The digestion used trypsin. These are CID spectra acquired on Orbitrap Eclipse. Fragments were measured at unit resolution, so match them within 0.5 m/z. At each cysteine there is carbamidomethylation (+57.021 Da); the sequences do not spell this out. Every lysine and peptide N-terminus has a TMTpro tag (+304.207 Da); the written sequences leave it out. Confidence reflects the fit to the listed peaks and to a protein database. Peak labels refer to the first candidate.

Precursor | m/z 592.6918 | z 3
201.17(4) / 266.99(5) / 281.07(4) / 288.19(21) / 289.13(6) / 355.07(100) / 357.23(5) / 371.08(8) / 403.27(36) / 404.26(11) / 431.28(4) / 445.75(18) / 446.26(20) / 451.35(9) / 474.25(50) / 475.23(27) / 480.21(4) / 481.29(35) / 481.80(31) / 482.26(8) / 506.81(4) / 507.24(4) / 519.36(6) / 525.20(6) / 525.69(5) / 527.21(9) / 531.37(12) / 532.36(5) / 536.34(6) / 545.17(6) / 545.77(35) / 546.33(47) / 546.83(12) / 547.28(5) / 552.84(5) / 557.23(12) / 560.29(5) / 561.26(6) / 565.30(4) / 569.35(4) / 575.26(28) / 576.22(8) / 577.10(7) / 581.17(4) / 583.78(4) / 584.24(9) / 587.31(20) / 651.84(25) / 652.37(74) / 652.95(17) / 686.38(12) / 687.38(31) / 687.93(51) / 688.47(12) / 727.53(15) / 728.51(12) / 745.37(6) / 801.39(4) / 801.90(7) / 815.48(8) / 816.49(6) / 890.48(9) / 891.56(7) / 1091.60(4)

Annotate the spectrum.
288.19,y2
403.27,y3
474.25,y4
587.31,y5
686.38,y6
815.48,y7
525.20,y9^2
575.26,y10^2
531.37,b2
727.53,b4
890.48,b5
445.75,b5^2
481.29,b6^2
546.33,b7^2
652.37,b9^2
687.38,b10^2
801.39,b12^2
569.35,y5-H2O
404.26,y3 M+1
532.36,b2 M+1

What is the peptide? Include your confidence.
LLPVYAEVLADLR
Match confidence: very strong, 99%

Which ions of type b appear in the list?
b2, b4, b5, b6, b7, b9, b10 and b12.

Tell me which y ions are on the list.
y2, y3, y4, y5, y6, y7, y9 and y10.

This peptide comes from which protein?
5-methyltetrahydropteroyltriglutamate--homocysteine methyltransferase (metE, A0A291QLD3), residues 193 to 205.

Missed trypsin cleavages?
No missed sites.